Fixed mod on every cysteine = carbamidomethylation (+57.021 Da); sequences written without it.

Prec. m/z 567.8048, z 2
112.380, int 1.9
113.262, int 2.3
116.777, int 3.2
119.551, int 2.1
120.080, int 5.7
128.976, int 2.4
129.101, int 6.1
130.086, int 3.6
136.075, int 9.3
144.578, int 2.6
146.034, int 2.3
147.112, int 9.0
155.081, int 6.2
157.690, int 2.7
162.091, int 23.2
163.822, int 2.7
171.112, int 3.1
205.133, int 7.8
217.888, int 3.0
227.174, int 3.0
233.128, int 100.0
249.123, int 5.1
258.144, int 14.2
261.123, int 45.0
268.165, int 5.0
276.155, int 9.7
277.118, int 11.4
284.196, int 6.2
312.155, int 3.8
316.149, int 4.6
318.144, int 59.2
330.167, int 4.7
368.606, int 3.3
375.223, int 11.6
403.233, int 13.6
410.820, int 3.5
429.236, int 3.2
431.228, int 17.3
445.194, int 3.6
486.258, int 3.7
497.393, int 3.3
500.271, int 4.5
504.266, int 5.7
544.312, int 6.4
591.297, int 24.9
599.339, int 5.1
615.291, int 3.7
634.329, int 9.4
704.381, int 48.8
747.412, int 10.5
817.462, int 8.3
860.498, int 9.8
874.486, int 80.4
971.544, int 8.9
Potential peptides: {"(+26.02)-YAGIISEVEK": "favoured"}
Measured neutral mass: 1133.595 Da
Marked peaks:
y(1): 147.112
y(2): 276.155
y(3): 375.223
y(4): 504.266
y(5): 591.297
y(6): 704.381
y(7): 817.462
y(8): 874.486
b(2): 261.123
b(3): 318.144
b(4): 431.228
b(5): 544.312
y(1)-H2O: 129.101
y(1)-NH3: 130.086
y(2)-H2O: 258.144
y(4)-H2O: 486.258
y(8)-NH3^2+: 429.236
a(1): 162.091
a(2): 233.128
a(4): 403.233
internal GI: 171.112
internal II: 227.174
internal GII: 284.196
internal ISE-H2O: 312.155
internal SEV: 316.149
internal ISE: 330.167
internal SEVE: 445.194
imm(Y): 136.075

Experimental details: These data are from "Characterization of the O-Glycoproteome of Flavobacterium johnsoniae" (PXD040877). The sample was obtained from Flavobacterium johnsoniae UW101. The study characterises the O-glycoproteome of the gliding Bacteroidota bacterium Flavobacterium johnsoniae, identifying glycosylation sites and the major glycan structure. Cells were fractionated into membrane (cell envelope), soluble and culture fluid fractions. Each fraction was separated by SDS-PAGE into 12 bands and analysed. Conditions of this sample: strain: UW101; extract: SDS-PAGE gel bands, trypsin digest. Enzyme used for proteolysis: trypsin. Recorded on Orbitrap Fusion Lumos.